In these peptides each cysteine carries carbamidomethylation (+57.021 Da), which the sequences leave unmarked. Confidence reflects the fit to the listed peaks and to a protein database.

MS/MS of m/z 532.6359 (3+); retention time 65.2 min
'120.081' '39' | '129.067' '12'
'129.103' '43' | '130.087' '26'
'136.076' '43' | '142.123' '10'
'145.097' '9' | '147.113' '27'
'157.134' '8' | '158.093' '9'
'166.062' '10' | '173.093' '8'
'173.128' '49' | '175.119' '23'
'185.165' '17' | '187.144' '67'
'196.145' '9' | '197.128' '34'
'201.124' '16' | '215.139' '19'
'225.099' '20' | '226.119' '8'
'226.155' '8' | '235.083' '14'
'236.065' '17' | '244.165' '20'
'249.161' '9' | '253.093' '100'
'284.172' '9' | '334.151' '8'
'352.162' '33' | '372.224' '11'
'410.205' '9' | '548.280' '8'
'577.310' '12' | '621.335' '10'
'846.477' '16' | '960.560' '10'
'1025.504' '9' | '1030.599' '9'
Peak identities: {"y(1)": 147.113, "y(2)": 244.165, "y(7)": 846.477, "y(9)": 1030.599, "b(2)": 253.093, "b(3)": 352.162, "y(1)-18": 129.103, "y(1)-17": 130.087, "y(2)-18": 226.155, "b(2)-18": 235.083, "b(3)-18": 334.151, "b(5)-18": 548.280, "a(2)": 225.099, "imm. F": 120.081}
Proposed sequence: DHVLTALTTRPFPK (confidence 90%)
Modifications: none
Elemental formula: C73H118N20O20
Monoisotopic mass: 1594.8831 Da
Error: +1.7 ppm
Intensity explained: 45%
Bonds covered: 6 of 13
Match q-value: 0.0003
Organism: Proteus mirabilis
Neutral mass: 1594.886 Da

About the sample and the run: Organisms in this study: Candida albicans and Proteus mirabilis HI4320. The sample: strain: HI4320; medium: KBM cell culture medium; treatment: none (unconditioned medium); time: 5 h. The proteins were cleaved with trypsin. Spectrometer: Q Exactive HF.